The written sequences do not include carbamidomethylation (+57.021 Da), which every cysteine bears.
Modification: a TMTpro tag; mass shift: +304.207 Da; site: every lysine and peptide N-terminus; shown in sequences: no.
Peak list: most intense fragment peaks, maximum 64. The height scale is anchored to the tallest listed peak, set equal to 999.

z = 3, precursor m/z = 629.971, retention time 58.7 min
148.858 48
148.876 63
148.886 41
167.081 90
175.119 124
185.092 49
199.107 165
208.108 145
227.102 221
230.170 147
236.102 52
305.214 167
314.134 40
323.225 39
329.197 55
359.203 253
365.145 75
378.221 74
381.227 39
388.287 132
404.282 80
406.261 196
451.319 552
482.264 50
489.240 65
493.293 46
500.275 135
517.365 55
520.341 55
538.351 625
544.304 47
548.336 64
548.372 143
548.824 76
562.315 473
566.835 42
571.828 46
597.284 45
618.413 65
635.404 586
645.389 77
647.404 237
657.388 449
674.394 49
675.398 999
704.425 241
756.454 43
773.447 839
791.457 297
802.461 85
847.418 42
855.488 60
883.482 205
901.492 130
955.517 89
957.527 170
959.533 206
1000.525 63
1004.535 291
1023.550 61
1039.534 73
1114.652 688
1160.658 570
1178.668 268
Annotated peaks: 675.398 b4-98, 538.351 y2, 635.404 y3, 451.319 y1, 562.315 b3-98, 791.457 y5-98, 704.425 y4-98, 406.261 b1, 305.214 cleaved tag, 901.492 b6-98, 520.341 y2-18, 493.293 b2, 314.134 int. PES
Best hit: TSS[+79.9663]LPESS[+79.9663]PSK
ID confidence: fairly confident
Lower-ranked matches: nothing close
PTMs: phosphorylation on S3 and phosphorylation on S8 | Calculated monoisotopic mass: 1886.8925 Da | Explained intensity: 38% | Cleavages seen: 5 of 10 | Organism: Mus musculus | Measured neutral mass: 1886.891 Da | Residues the ladder does not order: S3-S8

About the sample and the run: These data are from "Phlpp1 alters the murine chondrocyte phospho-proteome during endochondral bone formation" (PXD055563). organism=Mus musculus. The proteins underwent trypsin digestion. The peptides were measured on Orbitrap Fusion Lumos.